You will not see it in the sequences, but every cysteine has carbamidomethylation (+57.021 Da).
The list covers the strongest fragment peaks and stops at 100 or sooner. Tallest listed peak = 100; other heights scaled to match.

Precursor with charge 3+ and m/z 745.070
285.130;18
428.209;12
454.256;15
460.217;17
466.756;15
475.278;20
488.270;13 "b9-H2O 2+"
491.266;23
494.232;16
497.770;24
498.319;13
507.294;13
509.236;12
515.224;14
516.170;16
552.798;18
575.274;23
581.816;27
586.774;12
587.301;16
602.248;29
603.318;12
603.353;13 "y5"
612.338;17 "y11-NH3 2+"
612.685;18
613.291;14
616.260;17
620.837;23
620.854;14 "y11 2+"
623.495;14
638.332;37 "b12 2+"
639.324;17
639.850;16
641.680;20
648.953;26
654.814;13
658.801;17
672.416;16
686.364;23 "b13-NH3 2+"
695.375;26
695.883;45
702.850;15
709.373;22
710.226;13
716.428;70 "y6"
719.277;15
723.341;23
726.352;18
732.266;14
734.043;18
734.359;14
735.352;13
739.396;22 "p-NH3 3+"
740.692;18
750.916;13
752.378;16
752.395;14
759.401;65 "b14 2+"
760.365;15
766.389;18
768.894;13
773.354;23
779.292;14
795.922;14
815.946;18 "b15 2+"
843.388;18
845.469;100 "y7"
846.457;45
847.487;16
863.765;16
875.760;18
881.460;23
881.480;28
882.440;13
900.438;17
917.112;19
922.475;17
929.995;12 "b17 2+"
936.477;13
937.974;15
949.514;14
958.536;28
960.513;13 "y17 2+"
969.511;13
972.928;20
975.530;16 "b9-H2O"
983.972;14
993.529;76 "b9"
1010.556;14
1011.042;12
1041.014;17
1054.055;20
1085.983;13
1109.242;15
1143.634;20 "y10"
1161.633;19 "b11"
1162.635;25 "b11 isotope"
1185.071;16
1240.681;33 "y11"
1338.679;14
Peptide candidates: {"LTVLSHNDLPANLEILDISR": 0.90}
Species: Homo sapiens; Measured neutral mass: 2232.188 Da; Order taken from the database: L1-V3, L4-L9, L16-D17, I18-R20

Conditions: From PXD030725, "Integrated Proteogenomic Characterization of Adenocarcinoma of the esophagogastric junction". The sample was sourced from Homo sapiens. Sample conditions: material: esophagogastric junction tissue. Proteins were proteolysed with trypsin. The spectra were recorded on autoflex.